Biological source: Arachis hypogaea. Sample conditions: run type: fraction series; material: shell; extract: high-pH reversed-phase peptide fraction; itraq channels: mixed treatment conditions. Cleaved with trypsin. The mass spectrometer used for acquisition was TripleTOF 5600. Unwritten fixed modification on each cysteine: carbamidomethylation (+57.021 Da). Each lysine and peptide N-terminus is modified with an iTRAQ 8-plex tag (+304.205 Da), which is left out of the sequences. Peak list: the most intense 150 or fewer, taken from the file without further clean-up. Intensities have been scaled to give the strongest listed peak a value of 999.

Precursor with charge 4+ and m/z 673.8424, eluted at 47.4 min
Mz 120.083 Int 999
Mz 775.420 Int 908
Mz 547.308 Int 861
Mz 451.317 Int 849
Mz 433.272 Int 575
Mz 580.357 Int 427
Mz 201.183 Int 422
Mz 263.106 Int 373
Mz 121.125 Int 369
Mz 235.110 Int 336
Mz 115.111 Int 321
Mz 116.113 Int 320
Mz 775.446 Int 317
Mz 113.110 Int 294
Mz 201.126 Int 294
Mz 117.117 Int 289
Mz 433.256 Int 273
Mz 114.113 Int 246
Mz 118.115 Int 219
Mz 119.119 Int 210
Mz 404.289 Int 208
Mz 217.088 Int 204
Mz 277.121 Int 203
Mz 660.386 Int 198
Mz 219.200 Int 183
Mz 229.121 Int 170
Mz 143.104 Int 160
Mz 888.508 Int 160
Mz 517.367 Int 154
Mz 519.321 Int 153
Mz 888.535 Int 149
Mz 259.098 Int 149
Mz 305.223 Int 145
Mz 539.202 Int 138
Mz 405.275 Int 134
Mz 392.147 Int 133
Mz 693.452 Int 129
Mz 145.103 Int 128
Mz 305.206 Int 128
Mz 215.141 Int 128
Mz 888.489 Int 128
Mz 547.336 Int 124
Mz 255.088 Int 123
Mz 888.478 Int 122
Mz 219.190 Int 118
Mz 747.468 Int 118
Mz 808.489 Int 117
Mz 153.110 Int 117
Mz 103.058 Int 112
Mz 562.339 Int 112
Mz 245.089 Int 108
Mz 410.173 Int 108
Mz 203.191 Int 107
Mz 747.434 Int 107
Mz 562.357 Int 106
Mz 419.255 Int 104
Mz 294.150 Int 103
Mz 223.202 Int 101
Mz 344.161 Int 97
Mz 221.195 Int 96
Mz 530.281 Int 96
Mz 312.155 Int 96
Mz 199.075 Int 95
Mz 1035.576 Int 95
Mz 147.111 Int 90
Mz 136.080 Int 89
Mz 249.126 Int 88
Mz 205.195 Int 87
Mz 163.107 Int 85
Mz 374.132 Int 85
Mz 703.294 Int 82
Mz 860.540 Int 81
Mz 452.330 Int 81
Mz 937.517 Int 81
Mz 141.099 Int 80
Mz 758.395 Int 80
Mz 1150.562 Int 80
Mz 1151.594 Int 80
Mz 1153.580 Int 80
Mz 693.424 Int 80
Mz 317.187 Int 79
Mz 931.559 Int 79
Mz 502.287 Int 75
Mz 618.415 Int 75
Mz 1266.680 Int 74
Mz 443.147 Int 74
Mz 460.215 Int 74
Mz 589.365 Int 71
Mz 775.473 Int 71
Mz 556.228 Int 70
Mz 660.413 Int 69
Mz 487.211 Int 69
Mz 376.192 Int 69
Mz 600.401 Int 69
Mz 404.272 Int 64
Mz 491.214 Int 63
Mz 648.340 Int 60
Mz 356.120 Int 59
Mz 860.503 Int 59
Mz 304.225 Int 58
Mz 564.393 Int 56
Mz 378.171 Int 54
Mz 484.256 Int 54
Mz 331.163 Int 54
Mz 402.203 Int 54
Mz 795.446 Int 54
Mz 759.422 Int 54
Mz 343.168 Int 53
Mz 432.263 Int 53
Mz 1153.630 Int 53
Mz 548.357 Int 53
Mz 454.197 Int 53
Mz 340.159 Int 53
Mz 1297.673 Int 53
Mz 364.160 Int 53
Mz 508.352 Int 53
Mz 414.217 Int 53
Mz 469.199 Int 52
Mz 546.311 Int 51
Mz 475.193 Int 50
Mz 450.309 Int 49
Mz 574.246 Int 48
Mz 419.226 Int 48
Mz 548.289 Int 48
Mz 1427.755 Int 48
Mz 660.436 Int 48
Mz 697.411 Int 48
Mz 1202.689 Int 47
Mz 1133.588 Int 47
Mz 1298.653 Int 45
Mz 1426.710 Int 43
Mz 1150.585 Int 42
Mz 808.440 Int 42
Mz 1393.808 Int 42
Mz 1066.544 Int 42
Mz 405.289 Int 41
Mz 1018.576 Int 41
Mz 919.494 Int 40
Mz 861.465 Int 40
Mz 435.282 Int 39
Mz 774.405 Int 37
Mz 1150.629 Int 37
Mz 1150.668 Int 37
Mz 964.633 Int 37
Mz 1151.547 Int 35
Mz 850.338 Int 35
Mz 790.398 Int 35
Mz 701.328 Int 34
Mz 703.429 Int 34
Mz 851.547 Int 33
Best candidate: QNIDIFDFELSEEDLEK (near certain, 99%)
Modifications: only the fixed ones
Share of listed intensity explained: 39%
Bonds covered: 15 of 16
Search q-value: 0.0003
Precursor neutral mass: 2691.340 Da
Residues whose order the peaks leave open: E13-D14
Matched peaks: y1 = 451.317, y2 = 580.357, y3 = 693.452, y5 = 937.517, y6 = 1066.544, y7 = 1153.580, y8 = 1266.680, b1 = 433.272, b2 = 547.308, b3 = 660.386, b4 = 775.420, b5 = 888.508, b6 = 1035.576, b7 = 1150.585, b8 = 1297.673, b9 = 1426.710, y2-H2O = 562.357, y5-H2O = 919.494, b2-NH3 = 530.281, b4-NH3 = 758.395, b7-NH3 = 1133.588, a1 = 405.275, a2 = 519.321, a4 = 747.434, internal-DFE-H2O = 374.132, internal-DFE = 392.147, internal-FDF = 410.173, internal-DIFD = 491.214, tag reporter = 113.110, tag reporter = 114.113, tag reporter = 115.111, tag reporter = 116.113, tag reporter = 117.117, tag reporter = 118.115, tag reporter = 119.119